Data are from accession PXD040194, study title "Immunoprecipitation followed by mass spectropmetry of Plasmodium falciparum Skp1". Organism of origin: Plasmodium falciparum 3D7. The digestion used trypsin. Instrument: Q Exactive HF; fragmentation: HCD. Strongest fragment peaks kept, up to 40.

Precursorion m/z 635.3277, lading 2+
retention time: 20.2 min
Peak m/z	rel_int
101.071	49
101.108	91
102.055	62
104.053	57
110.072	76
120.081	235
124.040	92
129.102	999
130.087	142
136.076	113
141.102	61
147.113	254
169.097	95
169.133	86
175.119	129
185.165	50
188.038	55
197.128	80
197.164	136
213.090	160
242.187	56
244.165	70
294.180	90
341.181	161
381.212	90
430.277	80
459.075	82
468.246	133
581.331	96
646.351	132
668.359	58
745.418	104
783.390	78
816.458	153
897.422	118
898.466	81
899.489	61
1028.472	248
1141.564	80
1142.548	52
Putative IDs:
1. KIMNSDISSFK | 0.99
PTMs: none; Molecular formula: C55H92N14O18S; Calculated monoisotopic mass: 1268.6435 Da; Mass error: -2.1 ppm; Explained intensity: 52%; Bond coverage: 8 of 10; From protein: Ring-infected erythrocyte surface antigen (PF3D7_0102200, Q8I0U6); Residues: 296-306; Taxon: Plasmodium falciparum; Precursor neutral mass: 1268.641 Da; Stretches of unproven order: M3-N4, S5-D6
Matched peaks:
147.113  y1
294.180  y2
381.212  y3
468.246  y4
581.331  y5
783.390  y7
1028.472  y9
1141.564  y10
242.187  b2
129.102  y1-H2O
130.087  y1-NH3
101.108  a1
104.053  imm(M)
120.081  imm(F)